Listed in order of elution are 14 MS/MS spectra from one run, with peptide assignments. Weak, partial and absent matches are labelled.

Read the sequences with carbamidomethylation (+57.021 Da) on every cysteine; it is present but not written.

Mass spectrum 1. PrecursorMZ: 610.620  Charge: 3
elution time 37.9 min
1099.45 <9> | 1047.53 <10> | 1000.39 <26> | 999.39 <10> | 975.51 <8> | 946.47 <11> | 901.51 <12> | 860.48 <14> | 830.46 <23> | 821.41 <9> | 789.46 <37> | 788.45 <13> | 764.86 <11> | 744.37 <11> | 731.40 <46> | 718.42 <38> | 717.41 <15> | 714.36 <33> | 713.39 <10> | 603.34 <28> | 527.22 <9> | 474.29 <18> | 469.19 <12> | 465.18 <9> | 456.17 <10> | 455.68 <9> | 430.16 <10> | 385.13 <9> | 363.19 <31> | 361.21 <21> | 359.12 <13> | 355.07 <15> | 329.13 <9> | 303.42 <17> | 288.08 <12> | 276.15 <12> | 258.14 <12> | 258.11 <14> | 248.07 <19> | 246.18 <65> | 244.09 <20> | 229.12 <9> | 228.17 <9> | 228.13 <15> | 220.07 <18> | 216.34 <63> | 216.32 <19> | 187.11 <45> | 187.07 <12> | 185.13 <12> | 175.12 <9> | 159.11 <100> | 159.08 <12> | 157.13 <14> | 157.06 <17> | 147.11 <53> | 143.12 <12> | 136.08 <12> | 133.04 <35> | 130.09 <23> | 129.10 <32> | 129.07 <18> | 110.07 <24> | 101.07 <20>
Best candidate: CSVQHDSN(+0.98)AVQELDVK - fair; else CSVQ(+0.98)HDSNAVQELDVK - speculative
Peak annotations under the best match:
m/z 101.07: Imm-Q
m/z 110.07: Imm-H
m/z 129.10: y1-H2O
m/z 130.09: y1-NH3
m/z 133.04: a1
m/z 147.11: y1
m/z 220.07: a2
m/z 228.17: y2-H2O
m/z 246.18: y2
m/z 248.07: b2
m/z 329.13: b3-H2O
m/z 361.21: y3
m/z 456.17: b8-H2O 2+
m/z 465.18: b8 2+
m/z 474.29: y4
m/z 603.34: y5
m/z 713.39: y6-H2O
m/z 714.36: y6-NH3
m/z 731.40: y6
m/z 830.46: y7
m/z 1000.39: b9
m/z 1099.45: b10

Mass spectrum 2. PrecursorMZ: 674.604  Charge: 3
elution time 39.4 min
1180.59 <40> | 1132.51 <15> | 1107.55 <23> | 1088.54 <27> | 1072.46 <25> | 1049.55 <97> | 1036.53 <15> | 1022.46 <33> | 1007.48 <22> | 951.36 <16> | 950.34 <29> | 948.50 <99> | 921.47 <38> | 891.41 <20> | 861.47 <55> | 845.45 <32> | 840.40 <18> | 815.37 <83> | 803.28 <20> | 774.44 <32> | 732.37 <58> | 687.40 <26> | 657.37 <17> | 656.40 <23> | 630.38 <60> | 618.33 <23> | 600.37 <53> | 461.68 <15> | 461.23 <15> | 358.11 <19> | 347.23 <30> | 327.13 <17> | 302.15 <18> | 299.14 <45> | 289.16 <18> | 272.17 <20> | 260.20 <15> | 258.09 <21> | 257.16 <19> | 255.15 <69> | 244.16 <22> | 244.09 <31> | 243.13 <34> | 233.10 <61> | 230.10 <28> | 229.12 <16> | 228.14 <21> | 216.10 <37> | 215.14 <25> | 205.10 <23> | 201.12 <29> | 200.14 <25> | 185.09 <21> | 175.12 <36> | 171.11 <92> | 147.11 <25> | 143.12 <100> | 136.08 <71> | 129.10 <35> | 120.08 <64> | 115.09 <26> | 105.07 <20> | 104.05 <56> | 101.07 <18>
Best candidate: FQHN(+0.98)DCFPCPEQGCPK - fair; else FQ(+0.98)HNDCFPCPEQGCPK - speculative
Peak annotations under the best match:
m/z 101.07: Imm-Q
m/z 120.08: Imm-F
m/z 129.10: y1-H2O
m/z 147.11: y1
m/z 244.16: y2
m/z 803.28: b6
m/z 815.37: y7
m/z 1072.46: y9

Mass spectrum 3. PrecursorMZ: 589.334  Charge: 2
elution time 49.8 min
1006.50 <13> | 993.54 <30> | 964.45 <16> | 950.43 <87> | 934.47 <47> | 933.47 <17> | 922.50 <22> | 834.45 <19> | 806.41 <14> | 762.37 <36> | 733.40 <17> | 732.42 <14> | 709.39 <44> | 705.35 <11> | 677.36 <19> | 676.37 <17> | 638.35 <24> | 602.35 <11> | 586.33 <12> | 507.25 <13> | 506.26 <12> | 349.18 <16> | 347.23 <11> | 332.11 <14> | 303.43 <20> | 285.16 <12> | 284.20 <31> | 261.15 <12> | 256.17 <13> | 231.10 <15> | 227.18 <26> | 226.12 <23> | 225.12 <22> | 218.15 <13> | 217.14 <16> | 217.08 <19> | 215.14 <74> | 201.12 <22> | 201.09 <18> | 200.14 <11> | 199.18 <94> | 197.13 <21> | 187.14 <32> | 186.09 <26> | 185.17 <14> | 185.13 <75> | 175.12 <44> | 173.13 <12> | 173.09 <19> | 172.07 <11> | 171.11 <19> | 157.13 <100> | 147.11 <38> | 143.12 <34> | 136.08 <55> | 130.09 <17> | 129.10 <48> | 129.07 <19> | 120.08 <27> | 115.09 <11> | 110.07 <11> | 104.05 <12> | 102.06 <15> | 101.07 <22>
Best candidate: ALANVAYQSLK - firm
Bonds covered: 6 of 10
Peak annotations:
m/z 101.07: Imm-Q
m/z 129.10: y1-H2O
m/z 130.09: y1-NH3
m/z 136.08: Imm-Y
m/z 147.11: y1
m/z 157.13: a2
m/z 185.13: b2
m/z 256.17: b3
m/z 285.16: int. ANV
m/z 347.23: y3
m/z 638.35: y5
m/z 709.39: y6
m/z 922.50: y8
m/z 993.54: y9

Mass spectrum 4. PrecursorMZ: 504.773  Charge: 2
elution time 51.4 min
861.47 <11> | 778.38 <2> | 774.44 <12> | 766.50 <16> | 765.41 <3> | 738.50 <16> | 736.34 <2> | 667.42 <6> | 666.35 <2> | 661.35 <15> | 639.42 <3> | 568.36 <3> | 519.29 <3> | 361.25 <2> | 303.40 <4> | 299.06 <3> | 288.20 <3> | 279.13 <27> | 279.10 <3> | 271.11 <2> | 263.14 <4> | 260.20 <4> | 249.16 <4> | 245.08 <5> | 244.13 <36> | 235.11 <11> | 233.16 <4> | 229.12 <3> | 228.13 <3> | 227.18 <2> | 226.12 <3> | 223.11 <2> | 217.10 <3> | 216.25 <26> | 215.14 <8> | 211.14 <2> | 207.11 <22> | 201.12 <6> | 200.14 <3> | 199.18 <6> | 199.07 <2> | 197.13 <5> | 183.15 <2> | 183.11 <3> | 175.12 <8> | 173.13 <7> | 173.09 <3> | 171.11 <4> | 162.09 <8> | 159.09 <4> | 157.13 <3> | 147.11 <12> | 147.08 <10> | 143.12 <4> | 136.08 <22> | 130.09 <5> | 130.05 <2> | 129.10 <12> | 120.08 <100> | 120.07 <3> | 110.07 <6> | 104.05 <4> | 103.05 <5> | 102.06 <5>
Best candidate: FSLGNETLK - firm
Bonds covered: 6 of 8
Peak annotations:
m/z 102.06: Imm-E
m/z 120.08: Imm-F
m/z 129.10: y1-H2O
m/z 130.09: y1-NH3
m/z 147.11: y1
m/z 207.11: a2
m/z 217.10: b2-H2O
m/z 235.11: b2
m/z 260.20: y2
m/z 361.25: y3
m/z 661.35: y6
m/z 774.44: y7
m/z 861.47: y8

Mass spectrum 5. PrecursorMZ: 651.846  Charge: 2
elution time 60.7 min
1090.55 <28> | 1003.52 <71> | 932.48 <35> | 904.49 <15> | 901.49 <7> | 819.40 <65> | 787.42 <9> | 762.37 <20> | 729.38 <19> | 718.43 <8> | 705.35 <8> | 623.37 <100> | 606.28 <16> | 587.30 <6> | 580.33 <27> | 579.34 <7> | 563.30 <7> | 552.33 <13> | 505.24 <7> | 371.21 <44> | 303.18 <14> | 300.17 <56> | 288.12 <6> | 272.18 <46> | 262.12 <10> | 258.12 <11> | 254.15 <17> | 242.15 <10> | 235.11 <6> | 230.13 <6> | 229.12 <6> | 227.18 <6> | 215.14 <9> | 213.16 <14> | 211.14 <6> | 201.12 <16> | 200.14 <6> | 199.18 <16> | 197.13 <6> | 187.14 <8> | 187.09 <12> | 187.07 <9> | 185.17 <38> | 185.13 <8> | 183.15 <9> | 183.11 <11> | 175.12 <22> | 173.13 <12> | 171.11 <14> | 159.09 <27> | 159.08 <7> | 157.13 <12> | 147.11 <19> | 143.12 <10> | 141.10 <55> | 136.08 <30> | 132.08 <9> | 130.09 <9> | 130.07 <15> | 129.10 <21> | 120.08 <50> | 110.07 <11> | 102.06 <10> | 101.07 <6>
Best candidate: IWALGGVTSDRQ - firm
Bonds covered: 7 of 11
Peak annotations:
m/z 101.07: Imm-Q
m/z 159.09: Imm-W
m/z 242.15: int. ALG
m/z 272.18: a2
m/z 300.17: b2
m/z 303.18: y2
m/z 371.21: b3
m/z 505.24: y4
m/z 580.33: b6-H2O
m/z 705.35: y6
m/z 762.37: y7
m/z 819.40: y8
m/z 932.48: y9
m/z 1003.52: y10

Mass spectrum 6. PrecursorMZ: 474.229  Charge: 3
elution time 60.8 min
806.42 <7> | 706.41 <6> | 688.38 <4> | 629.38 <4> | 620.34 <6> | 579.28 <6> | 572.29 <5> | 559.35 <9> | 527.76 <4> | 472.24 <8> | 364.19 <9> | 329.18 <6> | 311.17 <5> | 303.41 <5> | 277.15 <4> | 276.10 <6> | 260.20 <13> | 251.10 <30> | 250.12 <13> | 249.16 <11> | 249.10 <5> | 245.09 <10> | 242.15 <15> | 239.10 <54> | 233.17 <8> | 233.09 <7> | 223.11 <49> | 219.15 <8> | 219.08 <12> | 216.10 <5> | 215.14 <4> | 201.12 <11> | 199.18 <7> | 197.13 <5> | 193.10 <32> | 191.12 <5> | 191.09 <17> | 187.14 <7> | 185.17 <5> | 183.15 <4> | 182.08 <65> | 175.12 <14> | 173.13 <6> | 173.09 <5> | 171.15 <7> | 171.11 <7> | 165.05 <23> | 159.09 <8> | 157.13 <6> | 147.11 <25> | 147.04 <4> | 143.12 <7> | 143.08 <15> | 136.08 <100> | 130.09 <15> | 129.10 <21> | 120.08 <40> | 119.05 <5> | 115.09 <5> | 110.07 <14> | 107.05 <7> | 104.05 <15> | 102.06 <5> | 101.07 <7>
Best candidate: NYAEHWCSLLK - good
Bonds covered: 7 of 10
Peak annotations:
m/z 102.06: Imm-E
m/z 110.07: Imm-H
m/z 129.10: y1-H2O
m/z 130.09: y1-NH3
m/z 136.08: Imm-Y
m/z 147.11: y1
m/z 159.09: Imm-W
m/z 187.14: y3 2+
m/z 250.12: a2
m/z 260.20: y2
m/z 472.24: y7 2+
m/z 527.76: y8-H2O 2+
m/z 572.29: y9 2+
m/z 620.34: y5
m/z 806.42: y6

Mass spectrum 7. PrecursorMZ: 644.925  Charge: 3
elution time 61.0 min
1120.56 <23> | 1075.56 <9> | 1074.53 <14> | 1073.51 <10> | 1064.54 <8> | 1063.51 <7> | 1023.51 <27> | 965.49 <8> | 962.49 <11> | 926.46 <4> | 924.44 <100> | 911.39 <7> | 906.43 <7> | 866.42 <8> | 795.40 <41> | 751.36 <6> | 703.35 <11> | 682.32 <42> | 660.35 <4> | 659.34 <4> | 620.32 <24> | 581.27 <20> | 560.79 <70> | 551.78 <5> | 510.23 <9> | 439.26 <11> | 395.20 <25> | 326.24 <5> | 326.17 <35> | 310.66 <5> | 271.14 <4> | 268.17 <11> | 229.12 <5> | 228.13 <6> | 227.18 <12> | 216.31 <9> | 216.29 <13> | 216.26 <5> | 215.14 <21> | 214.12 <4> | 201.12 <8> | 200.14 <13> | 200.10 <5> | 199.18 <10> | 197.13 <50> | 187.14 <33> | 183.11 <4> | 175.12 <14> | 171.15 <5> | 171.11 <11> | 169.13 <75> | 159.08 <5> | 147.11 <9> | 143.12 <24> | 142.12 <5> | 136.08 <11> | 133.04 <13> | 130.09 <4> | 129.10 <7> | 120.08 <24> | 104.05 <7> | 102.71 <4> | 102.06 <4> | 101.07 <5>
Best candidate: MDNGVMDCVCMPGYQR - tentative
Peak annotations:
m/z 101.07: Imm-Q
m/z 104.05: Imm-M
m/z 133.04: Imm-C(cam)
m/z 136.08: Imm-Y
m/z 175.12: y1
m/z 310.66: y5 2+
m/z 620.32: y5
m/z 751.36: y6
m/z 911.39: y7

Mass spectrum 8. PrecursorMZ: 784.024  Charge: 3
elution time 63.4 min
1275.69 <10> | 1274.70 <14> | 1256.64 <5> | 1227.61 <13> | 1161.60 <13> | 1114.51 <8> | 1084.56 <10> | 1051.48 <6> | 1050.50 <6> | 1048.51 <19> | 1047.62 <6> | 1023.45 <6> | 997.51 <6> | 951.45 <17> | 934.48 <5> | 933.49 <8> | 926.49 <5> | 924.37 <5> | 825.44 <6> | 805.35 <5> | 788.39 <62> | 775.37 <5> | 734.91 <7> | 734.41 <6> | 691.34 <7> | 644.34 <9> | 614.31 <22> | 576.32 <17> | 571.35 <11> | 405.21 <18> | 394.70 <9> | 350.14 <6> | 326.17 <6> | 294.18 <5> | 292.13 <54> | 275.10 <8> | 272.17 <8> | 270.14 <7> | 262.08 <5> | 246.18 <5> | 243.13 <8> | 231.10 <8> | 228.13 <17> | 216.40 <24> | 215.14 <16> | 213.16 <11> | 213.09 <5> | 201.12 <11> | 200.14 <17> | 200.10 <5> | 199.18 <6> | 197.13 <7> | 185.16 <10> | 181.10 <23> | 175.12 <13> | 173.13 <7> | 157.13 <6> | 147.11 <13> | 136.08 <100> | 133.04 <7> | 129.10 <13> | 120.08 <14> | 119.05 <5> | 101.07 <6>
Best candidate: SSIEGDSVSITCYYPDTSVNR - good
Bonds covered: 6 of 20
Peak annotations:
m/z 133.04: Imm-C(cam)
m/z 136.08: Imm-Y
m/z 175.12: y1
m/z 270.14: b3-H2O
m/z 394.70: y7 2+
m/z 576.32: y5
m/z 691.34: y6
m/z 788.39: y7
m/z 951.45: y8
m/z 1023.45: y18-NH3 2+
m/z 1114.51: y9

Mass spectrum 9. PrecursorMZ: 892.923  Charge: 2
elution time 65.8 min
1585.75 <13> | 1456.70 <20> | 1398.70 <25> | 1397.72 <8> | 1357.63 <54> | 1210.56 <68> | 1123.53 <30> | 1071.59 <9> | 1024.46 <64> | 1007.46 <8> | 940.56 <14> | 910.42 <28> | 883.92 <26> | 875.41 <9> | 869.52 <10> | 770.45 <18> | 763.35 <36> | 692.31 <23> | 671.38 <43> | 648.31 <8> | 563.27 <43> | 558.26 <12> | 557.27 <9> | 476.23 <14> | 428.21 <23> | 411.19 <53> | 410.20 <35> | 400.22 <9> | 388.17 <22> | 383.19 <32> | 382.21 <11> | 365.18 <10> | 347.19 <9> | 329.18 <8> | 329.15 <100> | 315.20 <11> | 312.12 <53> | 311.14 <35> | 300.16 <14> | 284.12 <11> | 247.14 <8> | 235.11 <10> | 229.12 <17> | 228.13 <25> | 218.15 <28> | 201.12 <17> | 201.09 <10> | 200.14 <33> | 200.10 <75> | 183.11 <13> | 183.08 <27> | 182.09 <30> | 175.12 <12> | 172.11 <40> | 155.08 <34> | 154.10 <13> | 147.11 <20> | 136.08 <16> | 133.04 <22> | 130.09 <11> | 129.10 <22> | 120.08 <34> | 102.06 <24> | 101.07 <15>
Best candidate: QAEVFSVNFAESEEAK - firm
Bonds covered: 14 of 15
Peak annotations:
m/z 101.07: a1
m/z 102.06: Imm-E
m/z 120.08: Imm-F
m/z 129.10: y1-H2O
m/z 130.09: y1-NH3
m/z 147.11: y1
m/z 172.11: a2
m/z 182.09: b2-H2O
m/z 183.08: b2-NH3
m/z 200.10: b2
m/z 200.14: y2-H2O
m/z 201.09: int. AE
m/z 201.12: y2-NH3
m/z 218.15: y2
m/z 229.12: int. EV
m/z 235.11: int. FS
m/z 247.14: int. VF
m/z 300.16: int. AEV
m/z 311.14: b3-H2O
m/z 312.12: b3-NH3
m/z 329.15: b3
m/z 329.18: y3-H2O
m/z 347.19: y3
m/z 400.22: a4
m/z 410.20: b4-H2O
m/z 411.19: b4-NH3
m/z 428.21: b4
m/z 476.23: y4
m/z 557.27: b5-H2O
m/z 558.26: b5-NH3
m/z 563.27: y5
m/z 692.31: y6
m/z 763.35: y7
m/z 883.92: prec-H2O 2+
m/z 910.42: y8
m/z 1024.46: y9
m/z 1123.53: y10
m/z 1210.56: y11
m/z 1357.63: y12
m/z 1456.70: y13
m/z 1585.75: y14

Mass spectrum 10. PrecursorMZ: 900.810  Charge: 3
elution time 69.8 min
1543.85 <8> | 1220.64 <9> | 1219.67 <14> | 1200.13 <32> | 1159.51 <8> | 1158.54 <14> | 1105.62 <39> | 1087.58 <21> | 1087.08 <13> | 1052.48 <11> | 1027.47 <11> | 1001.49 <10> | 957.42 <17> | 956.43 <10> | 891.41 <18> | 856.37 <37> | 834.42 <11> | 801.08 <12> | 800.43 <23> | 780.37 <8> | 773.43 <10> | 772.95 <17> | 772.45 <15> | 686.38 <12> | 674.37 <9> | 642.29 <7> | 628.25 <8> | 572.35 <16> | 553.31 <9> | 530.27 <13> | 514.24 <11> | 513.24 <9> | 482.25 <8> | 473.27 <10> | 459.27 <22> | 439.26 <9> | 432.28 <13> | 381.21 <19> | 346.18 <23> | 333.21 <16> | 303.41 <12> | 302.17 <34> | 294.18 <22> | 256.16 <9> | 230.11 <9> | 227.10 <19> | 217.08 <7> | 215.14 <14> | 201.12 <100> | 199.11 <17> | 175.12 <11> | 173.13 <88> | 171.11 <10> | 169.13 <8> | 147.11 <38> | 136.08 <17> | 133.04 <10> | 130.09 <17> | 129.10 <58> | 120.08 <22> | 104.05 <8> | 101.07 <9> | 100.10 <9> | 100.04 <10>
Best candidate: SLTPEGSQELDPVKNPSYNLVVSVK - good
Bonds covered: 9 of 24
Peak annotations:
m/z 101.07: Imm-Q
m/z 129.10: y1-H2O
m/z 130.09: y1-NH3
m/z 136.08: Imm-Y
m/z 147.11: y1
m/z 171.11: int. TP-CO
m/z 173.13: a2
m/z 199.11: int. TP
m/z 201.12: b2
m/z 215.14: int. LT
m/z 227.10: int. PE
m/z 302.17: b3
m/z 333.21: y3
m/z 381.21: b4-H2O
m/z 432.28: y4
m/z 439.26: int. PVKN
m/z 772.45: y14 2+
m/z 772.95: y14 2+ 13C
m/z 800.43: y22 3+
m/z 1087.08: y20 2+
m/z 1087.58: y20 2+ 13C
m/z 1105.62: y10
m/z 1200.13: y22 2+
m/z 1219.67: y11

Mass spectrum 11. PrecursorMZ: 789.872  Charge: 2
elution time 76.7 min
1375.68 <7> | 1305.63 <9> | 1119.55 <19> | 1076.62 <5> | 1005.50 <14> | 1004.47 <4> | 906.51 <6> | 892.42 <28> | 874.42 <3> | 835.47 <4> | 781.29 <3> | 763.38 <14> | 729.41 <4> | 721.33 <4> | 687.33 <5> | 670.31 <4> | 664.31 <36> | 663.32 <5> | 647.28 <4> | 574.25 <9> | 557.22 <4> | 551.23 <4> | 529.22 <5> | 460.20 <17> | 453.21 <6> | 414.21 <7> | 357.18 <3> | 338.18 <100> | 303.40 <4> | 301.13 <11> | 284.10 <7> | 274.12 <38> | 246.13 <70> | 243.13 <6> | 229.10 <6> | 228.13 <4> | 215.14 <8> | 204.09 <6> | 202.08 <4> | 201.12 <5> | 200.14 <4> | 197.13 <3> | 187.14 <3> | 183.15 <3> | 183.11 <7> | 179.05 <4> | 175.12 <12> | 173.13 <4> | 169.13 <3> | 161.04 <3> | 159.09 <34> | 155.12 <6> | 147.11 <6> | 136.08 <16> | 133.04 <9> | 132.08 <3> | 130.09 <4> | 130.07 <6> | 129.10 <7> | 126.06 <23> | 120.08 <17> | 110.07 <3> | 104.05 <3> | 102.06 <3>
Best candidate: CLWNIEVPNN(+0.98)YR - firm
Bonds covered: 9 of 11
Peak annotations:
m/z 102.06: Imm-E
m/z 133.04: a1
m/z 136.08: Imm-Y
m/z 159.09: Imm-W
m/z 169.13: int. VP-CO
m/z 175.12: y1
m/z 197.13: int. VP
m/z 200.14: int. NI-CO
m/z 215.14: int. IE-CO
m/z 228.13: int. NI
m/z 243.13: int. IE
m/z 246.13: a2
m/z 274.12: b2
m/z 301.13: int. WN
m/z 338.18: y2
m/z 357.18: int. NIE
m/z 414.21: int. LWN
m/z 453.21: y3
m/z 460.20: b3
m/z 557.22: b4-NH3
m/z 574.25: b4
m/z 647.28: y5-NH3
m/z 664.31: y5
m/z 670.31: b5-NH3
m/z 687.33: b5
m/z 763.38: y6
m/z 892.42: y7
m/z 1005.50: y8
m/z 1119.55: y9
m/z 1305.63: y10

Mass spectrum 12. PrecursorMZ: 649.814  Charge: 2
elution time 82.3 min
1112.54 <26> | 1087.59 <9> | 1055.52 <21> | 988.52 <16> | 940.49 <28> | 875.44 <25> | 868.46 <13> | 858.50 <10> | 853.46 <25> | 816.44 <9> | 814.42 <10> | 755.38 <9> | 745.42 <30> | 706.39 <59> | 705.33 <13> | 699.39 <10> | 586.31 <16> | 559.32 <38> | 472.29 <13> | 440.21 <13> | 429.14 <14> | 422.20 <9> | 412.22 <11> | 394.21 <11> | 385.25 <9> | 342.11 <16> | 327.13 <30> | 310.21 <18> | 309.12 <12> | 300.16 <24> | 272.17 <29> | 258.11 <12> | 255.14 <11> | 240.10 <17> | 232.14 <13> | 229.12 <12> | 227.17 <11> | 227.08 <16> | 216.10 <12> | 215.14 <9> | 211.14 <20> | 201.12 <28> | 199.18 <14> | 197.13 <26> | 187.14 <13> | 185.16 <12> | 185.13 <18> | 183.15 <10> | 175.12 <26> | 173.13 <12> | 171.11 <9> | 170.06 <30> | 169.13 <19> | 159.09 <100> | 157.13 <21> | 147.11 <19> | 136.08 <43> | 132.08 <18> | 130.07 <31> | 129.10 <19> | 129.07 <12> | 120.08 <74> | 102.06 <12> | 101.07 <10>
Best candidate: WGN(+0.98)SFFSSLPR - firm
Bonds covered: 10 of 10
Peak annotations:
m/z 120.08: Imm-F
m/z 159.09: Imm-W
m/z 175.12: y1
m/z 255.14: y2-NH3
m/z 272.17: y2
m/z 342.11: b3-NH3
m/z 385.25: y3
m/z 429.14: b4-NH3
m/z 472.29: y4
m/z 559.32: y5
m/z 706.39: y6
m/z 853.46: y7
m/z 940.49: y8
m/z 1055.52: y9
m/z 1112.54: y10

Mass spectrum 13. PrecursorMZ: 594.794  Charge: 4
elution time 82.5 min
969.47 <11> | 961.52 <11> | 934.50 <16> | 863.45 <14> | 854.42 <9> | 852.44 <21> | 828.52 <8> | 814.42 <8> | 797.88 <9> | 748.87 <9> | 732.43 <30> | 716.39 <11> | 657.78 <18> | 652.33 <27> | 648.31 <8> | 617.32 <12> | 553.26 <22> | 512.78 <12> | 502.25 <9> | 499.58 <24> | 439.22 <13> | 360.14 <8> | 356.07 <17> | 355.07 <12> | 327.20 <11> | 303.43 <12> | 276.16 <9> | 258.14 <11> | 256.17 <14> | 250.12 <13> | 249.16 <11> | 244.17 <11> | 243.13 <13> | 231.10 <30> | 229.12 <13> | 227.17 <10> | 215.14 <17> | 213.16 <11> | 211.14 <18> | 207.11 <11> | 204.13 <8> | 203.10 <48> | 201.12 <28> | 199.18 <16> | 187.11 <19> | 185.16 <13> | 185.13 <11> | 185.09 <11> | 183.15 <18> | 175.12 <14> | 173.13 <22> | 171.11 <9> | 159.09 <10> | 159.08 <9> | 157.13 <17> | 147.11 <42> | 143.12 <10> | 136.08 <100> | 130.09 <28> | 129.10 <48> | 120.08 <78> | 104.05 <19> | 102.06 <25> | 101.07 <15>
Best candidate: TEEVMFNPSLKPLSLVNYEK + a calcium ion in place of two protons (+37.947 Da) (site open) - tentative
Peak annotations:
m/z 102.06: Imm-E
m/z 104.05: Imm-M
m/z 120.08: Imm-F
m/z 129.10: y1-H2O
m/z 130.09: y1-NH3
m/z 136.08: Imm-Y
m/z 147.11: y1
m/z 173.13: int. SL-CO
m/z 183.15: int. PL-CO
m/z 185.09: int. PS
m/z 185.16: int. LV-CO
m/z 201.12: int. SL
m/z 203.10: a2
m/z 211.14: int. PL
m/z 213.16: int. LV
m/z 231.10: b2
m/z 258.14: y2-H2O
m/z 276.16: y2
m/z 327.20: int. LVN
m/z 439.22: y3
m/z 553.26: y4
m/z 652.33: y5
m/z 657.78: b11 2+
m/z 852.44: y7
m/z 969.47: b17 2+

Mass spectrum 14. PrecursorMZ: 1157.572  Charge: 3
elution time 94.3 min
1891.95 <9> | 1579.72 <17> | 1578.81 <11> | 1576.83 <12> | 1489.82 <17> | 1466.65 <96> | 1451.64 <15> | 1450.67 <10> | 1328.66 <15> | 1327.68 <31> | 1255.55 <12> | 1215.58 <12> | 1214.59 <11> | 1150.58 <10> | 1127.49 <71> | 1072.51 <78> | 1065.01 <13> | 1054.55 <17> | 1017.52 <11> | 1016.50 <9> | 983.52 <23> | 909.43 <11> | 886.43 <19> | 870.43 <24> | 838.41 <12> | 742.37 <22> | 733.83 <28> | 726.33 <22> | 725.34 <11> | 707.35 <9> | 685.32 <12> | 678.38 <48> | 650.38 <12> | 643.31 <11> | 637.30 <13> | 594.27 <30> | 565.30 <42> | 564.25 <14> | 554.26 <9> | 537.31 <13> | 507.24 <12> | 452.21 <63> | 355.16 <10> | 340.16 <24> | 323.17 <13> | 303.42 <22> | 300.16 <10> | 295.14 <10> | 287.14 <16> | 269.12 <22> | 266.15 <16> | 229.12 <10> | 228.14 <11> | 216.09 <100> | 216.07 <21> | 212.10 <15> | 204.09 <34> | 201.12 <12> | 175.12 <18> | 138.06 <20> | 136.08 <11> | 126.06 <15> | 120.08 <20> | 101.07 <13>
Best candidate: SAQLGDAVQLACLPPAGEILPNGAPCYISGW(+31.99)GR - good
Bonds covered: 16 of 32
Peak annotations:
m/z 101.07: Imm-Q
m/z 136.08: Imm-Y
m/z 175.12: y1
m/z 201.12: int. IS
m/z 212.10: int. PN
m/z 228.14: int. VQ
m/z 266.15: int. PPA
m/z 269.12: b3-H2O
m/z 287.14: b3
m/z 300.16: int. GEI
m/z 323.17: int. PPAG
m/z 340.16: int. PNGA
m/z 355.16: int. PAGE
m/z 452.21: int. PPAGE
m/z 507.24: y4
m/z 554.26: b6-H2O
m/z 564.25: y9 2+
m/z 565.30: int. PPAGEI
m/z 594.27: y5
m/z 643.31: b7
m/z 707.35: y6
m/z 725.34: b8-NH3
m/z 733.83: y13 2+
m/z 742.37: b8
m/z 838.41: y15-NH3 2+
m/z 870.43: b9
m/z 983.52: b10
m/z 1054.55: b11
m/z 1072.51: y20 2+
m/z 1127.49: y9
m/z 1214.59: b12
m/z 1215.58: b12 13C
m/z 1255.55: y11
m/z 1327.68: b13
m/z 1466.65: y13
m/z 1579.72: y14
m/z 1891.95: b19

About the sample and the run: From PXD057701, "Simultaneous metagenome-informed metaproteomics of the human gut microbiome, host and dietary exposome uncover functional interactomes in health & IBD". The study covers Homo sapiens and Mus musculus. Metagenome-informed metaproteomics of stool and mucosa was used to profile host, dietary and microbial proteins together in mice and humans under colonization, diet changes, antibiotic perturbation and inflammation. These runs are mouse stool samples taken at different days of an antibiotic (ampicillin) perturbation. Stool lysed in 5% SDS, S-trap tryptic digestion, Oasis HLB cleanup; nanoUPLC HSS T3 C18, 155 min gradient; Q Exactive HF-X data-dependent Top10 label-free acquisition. Proteolysis: trypsin. The spectra were recorded with HCD fragmentation.